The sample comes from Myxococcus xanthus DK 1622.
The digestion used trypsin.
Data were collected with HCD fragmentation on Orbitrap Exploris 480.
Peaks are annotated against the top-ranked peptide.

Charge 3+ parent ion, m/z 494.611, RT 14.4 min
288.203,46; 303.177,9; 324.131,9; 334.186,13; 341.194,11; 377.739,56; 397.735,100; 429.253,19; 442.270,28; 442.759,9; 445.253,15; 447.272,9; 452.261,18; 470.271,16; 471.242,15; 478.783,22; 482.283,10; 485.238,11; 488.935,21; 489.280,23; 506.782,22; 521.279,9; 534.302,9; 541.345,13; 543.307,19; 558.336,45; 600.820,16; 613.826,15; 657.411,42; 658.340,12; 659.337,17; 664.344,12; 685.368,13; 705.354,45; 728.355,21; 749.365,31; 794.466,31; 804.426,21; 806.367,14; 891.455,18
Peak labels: y5 541.345; y7^2+ 377.739; y9^2+ 506.782; y11^2+ 613.826; b4 470.271; b6 728.355; b8^2+ 471.242; b4-H2O 452.261; prec-NH3^3+ 488.935
Top candidate: VRVDEEGRVPIGR
P(correct): 90%
PTMs: none
Elemental formula: C62H108N22O20
Matched intensity: 22%
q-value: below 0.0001
Source protein: Phenolphthiocerol/phthiocerol polyketide synthase subunit E (MXAN_4001, Q1D592)
Residues: 3022-3034
Order not shown by the fragments: V1-R2, V3-D4, G7-R8, V9-R13